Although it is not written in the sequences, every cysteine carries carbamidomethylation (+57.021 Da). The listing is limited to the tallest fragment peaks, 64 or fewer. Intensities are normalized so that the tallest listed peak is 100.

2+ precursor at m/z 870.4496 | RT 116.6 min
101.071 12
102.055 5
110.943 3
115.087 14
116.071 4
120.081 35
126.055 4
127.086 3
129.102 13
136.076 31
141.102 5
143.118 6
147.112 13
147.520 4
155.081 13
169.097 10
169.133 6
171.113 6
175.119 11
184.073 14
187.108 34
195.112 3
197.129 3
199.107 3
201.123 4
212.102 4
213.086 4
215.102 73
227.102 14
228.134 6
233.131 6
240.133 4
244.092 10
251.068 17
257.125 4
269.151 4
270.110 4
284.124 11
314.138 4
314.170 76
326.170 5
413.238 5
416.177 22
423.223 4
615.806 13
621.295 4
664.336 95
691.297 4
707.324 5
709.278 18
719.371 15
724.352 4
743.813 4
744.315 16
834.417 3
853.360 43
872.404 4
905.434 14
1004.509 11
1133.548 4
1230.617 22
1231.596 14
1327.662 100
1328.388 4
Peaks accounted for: y6 at 719.371; y7 +D at 834.417; y8 +A at 905.434; y9 +V at 1004.509; y10 +E at 1133.548; y11 +P at 1230.617; y11^2 at 615.806; y12 +P at 1327.662; y12^2 at 664.336; b2 +DV at 215.102; b3 +V at 314.170; b4 +V at 413.238; a2 at 187.108; VA-CO internal at 143.118; VP-CO internal at 169.133; VA internal at 171.113; PP internal at 195.112; VP internal at 197.129; PE-CO internal at 199.107; PE internal at 227.102; PEV internal at 326.170; VPPE internal at 423.223; immonium E at 102.055; immonium F at 120.081
Candidate: DVVVPPEVADFNVRPS
Estimated probability: 99%
Modified residues: none; Molecular formula: C78H122N20O25; Monoisotopic mass: 1738.8890 Da; Mass error: -2.5 ppm; Explained intensity: 60%; Bond coverage: 9 of 15; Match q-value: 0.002; Taxon: Chlorella vulgaris; Neutral mass: 1738.885 Da; Order taken from the database: D1-V2, F11-S16

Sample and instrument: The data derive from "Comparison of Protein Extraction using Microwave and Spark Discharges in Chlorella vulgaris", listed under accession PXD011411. Sample: Chlorella vulgaris. The study compares protein extraction from the green alga Chlorella vulgaris by classical microwave treatment and by a self-developed spark discharge (plasma), and looks at protein modifications to judge which method is gentler. Proteins were recovered from the supernatant and the pellet, processed either directly after treatment or after 2 h incubation on ice. The sample: material: whole cells; treatment: spark discharge; extract: pellet; time: directly processed. For digestion, trypsin was used. Mass spectrometer Q Exactive, fragmentation HCD.